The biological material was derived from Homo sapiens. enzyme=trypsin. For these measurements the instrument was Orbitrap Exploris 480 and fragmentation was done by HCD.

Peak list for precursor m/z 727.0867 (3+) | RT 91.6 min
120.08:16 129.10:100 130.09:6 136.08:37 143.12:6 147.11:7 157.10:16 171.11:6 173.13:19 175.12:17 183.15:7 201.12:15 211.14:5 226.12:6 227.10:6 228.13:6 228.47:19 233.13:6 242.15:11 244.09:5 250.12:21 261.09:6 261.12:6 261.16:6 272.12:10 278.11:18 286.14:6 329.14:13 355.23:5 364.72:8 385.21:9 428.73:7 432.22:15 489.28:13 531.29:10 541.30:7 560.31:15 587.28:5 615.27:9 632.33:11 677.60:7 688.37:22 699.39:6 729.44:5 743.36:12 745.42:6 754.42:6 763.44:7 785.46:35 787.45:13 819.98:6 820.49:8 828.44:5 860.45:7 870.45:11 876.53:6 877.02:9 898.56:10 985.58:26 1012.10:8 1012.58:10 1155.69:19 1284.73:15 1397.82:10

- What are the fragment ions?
  175.12 y1 +R, 364.72 y7²⁺, 785.46 y8 +G, 898.56 y9 +L, 985.58 y10 +S, 1155.69 y12 +GI, 1284.73 y13 +E, 1397.82 y14 +L, 763.44 y15²⁺ +Q, 819.98 y16²⁺ +L, 876.53 y17²⁺ +L, 1012.10 y20²⁺ +GDV, 157.10 b2 +GV, 329.14 b4 +GD, 541.30 b6 +VL, 754.42 y15-H2O²⁺, 129.10 a2, 226.12 int PGA, 272.12 int VGD, 355.23 int LLQ, 820.49 y16²⁺ isotope

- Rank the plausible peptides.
  1. GVGDVLLQLEGISLGPGASLKR (confidence 99%)